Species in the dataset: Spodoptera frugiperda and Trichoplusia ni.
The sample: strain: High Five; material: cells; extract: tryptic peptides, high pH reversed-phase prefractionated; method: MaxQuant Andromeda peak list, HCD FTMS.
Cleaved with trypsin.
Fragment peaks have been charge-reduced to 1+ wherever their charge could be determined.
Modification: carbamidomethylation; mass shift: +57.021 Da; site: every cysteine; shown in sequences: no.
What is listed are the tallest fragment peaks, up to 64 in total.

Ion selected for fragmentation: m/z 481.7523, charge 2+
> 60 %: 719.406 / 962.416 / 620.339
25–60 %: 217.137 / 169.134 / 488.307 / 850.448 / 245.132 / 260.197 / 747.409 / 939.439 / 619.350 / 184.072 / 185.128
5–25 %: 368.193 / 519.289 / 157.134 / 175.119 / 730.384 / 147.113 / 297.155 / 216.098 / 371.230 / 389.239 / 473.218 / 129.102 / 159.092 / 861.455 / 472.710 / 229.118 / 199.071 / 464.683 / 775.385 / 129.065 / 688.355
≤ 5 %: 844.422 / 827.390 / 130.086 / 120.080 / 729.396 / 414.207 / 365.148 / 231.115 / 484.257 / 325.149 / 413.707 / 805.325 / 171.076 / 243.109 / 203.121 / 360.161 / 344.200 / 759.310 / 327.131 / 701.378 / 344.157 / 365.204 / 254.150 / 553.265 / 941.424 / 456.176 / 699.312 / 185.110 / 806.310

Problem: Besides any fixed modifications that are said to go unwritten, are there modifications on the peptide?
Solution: Modifications to report: none.

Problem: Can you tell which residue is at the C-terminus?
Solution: K, that is, lysine.

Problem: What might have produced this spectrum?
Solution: TNQMVELK
Confidence in the match: 99%

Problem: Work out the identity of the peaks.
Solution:
y1 147.113
y2 260.197
y3 389.239
y4 488.307
y5 619.350
y6 747.409
y7 861.455
b2 216.098
b3 344.157
y1-H2O 129.102
y1-NH3 130.086
y3-H2O 371.230
y6-H2O 729.396
y6-NH3 730.384
y6-H2O²⁺ 365.204
y7-NH3 844.422
b2-NH3 199.071
b3-NH3 327.131
internal MVE 360.161
internal NQMV 473.218

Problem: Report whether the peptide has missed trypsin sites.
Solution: There are none.

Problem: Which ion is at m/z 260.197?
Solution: m/z 260.197: y2, the last 2 residues (LK), charge 1+.